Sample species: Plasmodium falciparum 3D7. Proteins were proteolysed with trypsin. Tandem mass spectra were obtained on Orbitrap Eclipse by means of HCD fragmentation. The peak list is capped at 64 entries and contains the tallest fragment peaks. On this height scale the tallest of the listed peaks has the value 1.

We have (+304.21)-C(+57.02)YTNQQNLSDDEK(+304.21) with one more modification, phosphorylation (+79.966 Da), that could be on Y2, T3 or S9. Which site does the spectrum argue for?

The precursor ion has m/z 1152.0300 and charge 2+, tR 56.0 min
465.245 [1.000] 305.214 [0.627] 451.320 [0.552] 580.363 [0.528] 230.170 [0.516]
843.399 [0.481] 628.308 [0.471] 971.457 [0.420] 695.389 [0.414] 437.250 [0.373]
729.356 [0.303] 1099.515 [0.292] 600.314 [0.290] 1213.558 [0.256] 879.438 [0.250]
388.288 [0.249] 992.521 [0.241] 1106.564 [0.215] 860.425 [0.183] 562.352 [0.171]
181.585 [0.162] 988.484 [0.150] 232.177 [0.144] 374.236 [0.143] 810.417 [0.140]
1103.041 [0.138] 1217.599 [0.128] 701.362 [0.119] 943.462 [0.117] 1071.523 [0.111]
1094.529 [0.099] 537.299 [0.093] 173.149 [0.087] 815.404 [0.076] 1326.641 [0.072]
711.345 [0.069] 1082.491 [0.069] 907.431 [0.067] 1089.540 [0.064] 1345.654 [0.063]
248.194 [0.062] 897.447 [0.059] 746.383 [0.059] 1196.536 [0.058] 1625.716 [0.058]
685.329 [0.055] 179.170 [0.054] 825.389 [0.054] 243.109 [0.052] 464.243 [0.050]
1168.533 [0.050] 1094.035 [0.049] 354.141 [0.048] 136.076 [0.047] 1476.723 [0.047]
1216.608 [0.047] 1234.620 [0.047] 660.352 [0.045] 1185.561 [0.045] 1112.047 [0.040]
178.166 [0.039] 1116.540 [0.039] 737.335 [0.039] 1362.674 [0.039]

The modification is placed on S9, which gives (+304.21)-C(+57.02)YTNQQNLS(+79.97)DDEK(+304.21). The ions b3 at 729.356, b4 at 843.399 and b5 at 971.457 fit S9 and not T3. Modification at S9 explains b2 at 628.308, b4 at 843.399 and b5 at 971.457; modification at Y2 does not.

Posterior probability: 99%
Annotated peaks:
  136.076 imm. Y
  243.109 internal NQ
  305.214 cleaved tag
  437.250 a1
  451.320 y1
  465.245 b1
  562.352 y2-H2O
  580.363 y2
  600.314 a2
  628.308 b2
  695.389 y3
  701.362 a3
  711.345 b3-H2O
  729.356 b3
  810.417 y4
  815.404 a4
  825.389 b4-H2O
  843.399 b4
  879.438 y5-H3PO4
  943.462 a5
  971.457 b5
  992.521 y6-H3PO4
  1071.523 a6
  1082.491 b6-NH3
  1099.515 b6
  1103.041 parent-H3PO4++
  1106.564 y7-H3PO4
  1185.561 a7
  1196.536 b7-NH3
  1213.558 b7
  1234.620 y8-H3PO4
  1326.641 b8
  1362.674 y9-H3PO4
  1476.723 y10-H3PO4
  1625.716 b11-H3PO4